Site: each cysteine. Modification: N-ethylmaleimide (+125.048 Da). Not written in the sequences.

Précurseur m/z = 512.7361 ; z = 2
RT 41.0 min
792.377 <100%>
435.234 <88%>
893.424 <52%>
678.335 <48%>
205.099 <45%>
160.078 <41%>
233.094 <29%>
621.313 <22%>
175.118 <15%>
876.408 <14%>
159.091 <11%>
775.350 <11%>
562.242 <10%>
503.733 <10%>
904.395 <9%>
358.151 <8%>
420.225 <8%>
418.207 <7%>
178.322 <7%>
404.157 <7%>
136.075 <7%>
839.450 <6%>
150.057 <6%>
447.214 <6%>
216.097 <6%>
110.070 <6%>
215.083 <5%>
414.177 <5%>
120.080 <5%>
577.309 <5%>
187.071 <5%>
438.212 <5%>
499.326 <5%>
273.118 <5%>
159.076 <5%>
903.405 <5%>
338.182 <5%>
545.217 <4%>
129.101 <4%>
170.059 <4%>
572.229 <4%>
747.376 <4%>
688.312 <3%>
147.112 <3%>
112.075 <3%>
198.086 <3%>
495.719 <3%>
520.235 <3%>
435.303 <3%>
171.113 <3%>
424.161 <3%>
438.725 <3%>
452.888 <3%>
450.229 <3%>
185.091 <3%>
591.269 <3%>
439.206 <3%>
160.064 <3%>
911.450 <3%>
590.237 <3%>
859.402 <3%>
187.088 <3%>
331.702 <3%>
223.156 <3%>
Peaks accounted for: {"175.12": "y1+", "338.18": "y2+", "435.23": "y3+", "621.31": "y4+", "678.34": "y5+", "792.38": "y6+", "893.42": "y7+", "447.21": "y7++", "233.09": "b2+", "404.16": "b4+", "590.24": "b5+", "418.21": "y3-NH3+", "775.35": "y6-NH3+", "438.21": "y7-H2O++", "215.08": "b2-H2O+", "572.23": "b5-H2O+", "205.10": "a2+", "562.24": "a5+", "503.73": "parent-H2O++", "198.09": "internal-TN-H2O", "216.10": "internal-TN", "273.12": "internal-TNG", "358.15": "internal-NGW", "136.08": "immonium Y", "159.09": "immonium W"}
Match: MTNGWPYR
Probability: 0.99
Chemical formula: C46H65N13O12S | Share of listed intensity explained: 71% | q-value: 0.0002 | Measured neutral mass: 1023.458 Da | Stretches of unproven order: none

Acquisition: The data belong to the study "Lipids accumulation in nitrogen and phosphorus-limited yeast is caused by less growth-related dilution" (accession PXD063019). Species listed for the study: Yarrowia lipolytica and Rhodotorula toruloides. The protein sample was treated with trypsin for digestion. Frag. method: HCD.